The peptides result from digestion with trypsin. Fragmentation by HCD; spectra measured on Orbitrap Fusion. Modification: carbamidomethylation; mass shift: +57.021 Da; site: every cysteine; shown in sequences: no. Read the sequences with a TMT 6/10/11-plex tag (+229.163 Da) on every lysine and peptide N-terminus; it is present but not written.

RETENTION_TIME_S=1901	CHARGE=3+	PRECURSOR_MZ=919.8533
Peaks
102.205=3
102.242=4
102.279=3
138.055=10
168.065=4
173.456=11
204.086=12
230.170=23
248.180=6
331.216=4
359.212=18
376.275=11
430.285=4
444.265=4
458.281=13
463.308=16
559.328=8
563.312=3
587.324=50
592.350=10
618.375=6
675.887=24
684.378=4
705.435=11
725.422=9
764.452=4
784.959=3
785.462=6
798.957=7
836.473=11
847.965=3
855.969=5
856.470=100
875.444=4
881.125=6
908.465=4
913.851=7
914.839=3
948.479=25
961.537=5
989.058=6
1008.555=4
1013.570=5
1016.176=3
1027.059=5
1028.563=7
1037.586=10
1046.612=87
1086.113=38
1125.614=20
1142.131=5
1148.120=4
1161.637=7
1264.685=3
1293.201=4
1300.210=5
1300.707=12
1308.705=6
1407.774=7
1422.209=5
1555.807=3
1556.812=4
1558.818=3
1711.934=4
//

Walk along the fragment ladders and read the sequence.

The precursor ion (m/z 919.8533, charge 3+) has a neutral mass of 2756.538 Da.

The y ladder begins at 19.018 (water plus a proton) and is read from the C-terminus:
y1 376.275: +357.257 = K(+229.16)
y2 463.308: +87.033 = S
y3 592.350: +129.042 = E
y4 705.435: +113.085 = L/I
y5 836.473: +131.038 = M
y7 1046.612: +210.139 = a gap consistent with L/I + P
y8 1161.637: +115.025 = D
y9 1308.705: +147.068 = F
y10 1407.774: +99.069 = V
Beyond the last y ion, up to the whole peptide (MH+): 1349.77 = a gap of unknown composition

b ions, from the N-terminus, starting at a proton (1.007):
b1 359.212: +358.205 = E with the terminal +229.16
b2 458.281: +99.069 = V
b3 587.324: +129.043 = E
b4 684.378: +97.054 = P
b? 1711.934: +1027.556 = a gap of unknown composition

Between the cleavages of b 684.378 and y 1407.774, by the precursor mass: 666.40 = a gap of unknown composition

Sequence with mass gaps: EVEP[666.40]VFD[210.139]MLESK. L stands for leucine or isoleucine, which have the same mass.

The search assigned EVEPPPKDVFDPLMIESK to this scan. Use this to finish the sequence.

PPK[TMT6plex]D weighs 666.390, for the gap of 666.40.
PL weighs 210.137, for the gap of 210.139.
Calculated mass 2756.528 Da; observed 2756.538 Da.

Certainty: almost certain
Peak labels: 376.275 y1; 463.308 y2; 592.350 y3; 705.435 y4; 836.473 y5; 1046.612 y7; 1161.637 y8; 1308.705 y9; 1407.774 y10; 989.058 y13^2; 1037.586 y14^2; 1086.113 y15^2; 359.212 b1; 458.281 b2; 587.324 b3; 684.378 b4; 618.375 b7^2; 675.887 b8^2; 725.422 b9^2; 798.957 b10^2; 1711.934 b11; 856.470 b11^2; 961.537 b13^2; 1027.059 b14^2; 1148.120 b16^2; 1142.131 y16-NH3^2; 331.216 a1; 430.285 a2; 559.328 a3; 913.851 p-H2O^3; 764.452 int(PPPKD); 230.170 cleaved tag